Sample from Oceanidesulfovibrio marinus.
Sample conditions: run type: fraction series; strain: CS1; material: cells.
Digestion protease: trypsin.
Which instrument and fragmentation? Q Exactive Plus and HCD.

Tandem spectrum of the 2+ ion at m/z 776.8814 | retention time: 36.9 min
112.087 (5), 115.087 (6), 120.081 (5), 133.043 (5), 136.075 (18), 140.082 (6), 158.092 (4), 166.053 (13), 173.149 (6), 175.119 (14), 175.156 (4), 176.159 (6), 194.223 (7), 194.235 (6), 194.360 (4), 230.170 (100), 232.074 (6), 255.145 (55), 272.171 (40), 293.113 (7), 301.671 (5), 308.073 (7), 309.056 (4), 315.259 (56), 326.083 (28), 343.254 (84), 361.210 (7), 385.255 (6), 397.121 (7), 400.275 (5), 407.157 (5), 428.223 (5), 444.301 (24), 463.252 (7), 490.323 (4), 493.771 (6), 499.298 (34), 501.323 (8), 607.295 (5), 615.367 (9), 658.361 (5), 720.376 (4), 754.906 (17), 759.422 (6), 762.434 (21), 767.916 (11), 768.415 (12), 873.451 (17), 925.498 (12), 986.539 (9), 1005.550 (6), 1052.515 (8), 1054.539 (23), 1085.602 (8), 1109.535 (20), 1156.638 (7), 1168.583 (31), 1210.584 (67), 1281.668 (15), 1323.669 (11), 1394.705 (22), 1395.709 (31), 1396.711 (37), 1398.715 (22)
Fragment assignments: 133.043 [immonium C(cam)], 166.053 [y1], 230.170 [cleaved tag], 308.073 [y2-H2O], 326.083 [y2], 397.121 [y3], 658.361 [b4], 873.451 [b6], 986.539 [b7], 1085.602 [b8], 1156.638 [b9]
What it could be:
* [TMT6plex]-DELASQIVAAC[Carbamidomethyl]M[Oxidation] (90%)
Modified residues: a TMT 6/10/11-plex tag on the N-terminus, carbamidomethylation on C11 and oxidation on M12
Chemical formula: C61[13C]4H110N15[15N]O23S2
Precursor mass error: +0.4 ppm
Intensity explained: 20%
From protein: Ferrous iron transport protein B (feoB, A0ABX6NLI3)
Residues: 263-274
Species: Oceanidesulfovibrio marinus
Measured neutral mass: 1551.748 Da
Peptide ends: one end was not made by the enzyme